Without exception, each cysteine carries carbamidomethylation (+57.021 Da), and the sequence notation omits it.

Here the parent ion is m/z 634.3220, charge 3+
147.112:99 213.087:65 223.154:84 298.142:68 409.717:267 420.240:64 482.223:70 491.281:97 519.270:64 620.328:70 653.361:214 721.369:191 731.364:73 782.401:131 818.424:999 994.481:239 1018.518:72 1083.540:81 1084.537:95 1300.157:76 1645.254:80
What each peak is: 147.112 = y1 +K | 420.240 = y4 +TAT | 491.281 = y5 +A | 620.328 = y6 +E | 721.369 = y7 +T | 818.424 = y8 +P | 409.717 = y8^2 | 653.361 = b6 | 782.401 = b7 +E | 1083.540 = b10 +ETA | 994.481 = b9-18 | 1084.537 = b10 M+1
Proposed peptides: {"KPAEQVEETAPTEATATK": "90%"}
Modified residues: none; Elemental formula: C80H133N21O32; Explained intensity: 80%; Measured neutral mass: 1899.944 Da; Order not fixed by the main ion series: K1-V6, E8-A10, T15-T17

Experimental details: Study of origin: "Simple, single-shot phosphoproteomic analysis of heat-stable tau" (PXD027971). Species listed for the study: Macaca mulatta and Rattus norvegicus. The sample: material: dorsolateral prefrontal cortex; time: 7 years of age; age group: young; extract: heat-stable fraction, total lysate (unenriched). Digestion protease: trypsin. MS instrument: Q Exactive.